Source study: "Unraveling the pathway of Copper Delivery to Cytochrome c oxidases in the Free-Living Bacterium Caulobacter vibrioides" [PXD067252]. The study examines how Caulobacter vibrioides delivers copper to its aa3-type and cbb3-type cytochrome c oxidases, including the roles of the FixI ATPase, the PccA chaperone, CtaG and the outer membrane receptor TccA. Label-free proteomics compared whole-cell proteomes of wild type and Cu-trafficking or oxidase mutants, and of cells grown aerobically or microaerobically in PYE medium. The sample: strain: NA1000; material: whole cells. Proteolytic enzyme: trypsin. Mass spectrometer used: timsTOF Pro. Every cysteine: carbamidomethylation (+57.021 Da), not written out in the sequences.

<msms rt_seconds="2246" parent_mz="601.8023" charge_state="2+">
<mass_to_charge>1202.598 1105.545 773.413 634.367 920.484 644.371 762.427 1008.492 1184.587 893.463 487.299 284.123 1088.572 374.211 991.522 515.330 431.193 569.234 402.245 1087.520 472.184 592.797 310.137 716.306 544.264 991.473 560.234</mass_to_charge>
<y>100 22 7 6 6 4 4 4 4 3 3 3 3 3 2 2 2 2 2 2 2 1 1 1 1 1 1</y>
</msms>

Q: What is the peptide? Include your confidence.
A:
  PPDMQFIGAAR	99%

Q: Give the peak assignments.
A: 310.14 is b3; 374.21 is y4; 472.18 is internal-PDMQ; 487.30 is y5; 544.26 is y10-H2O 2+; 569.23 is b5; 592.80 is parent-H2O 2+; 634.37 is y6; 716.31 is b6; 762.43 is y7; 893.46 is y8; 991.47 is y9-NH3; 1008.49 is y9; 1087.52 is y10-H2O; 1105.55 is y10; 1202.60 is parent

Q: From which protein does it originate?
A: Conserved hypothetical secreted protein (CCNA_03780, A0A0H3CD68), residues 137 to 147.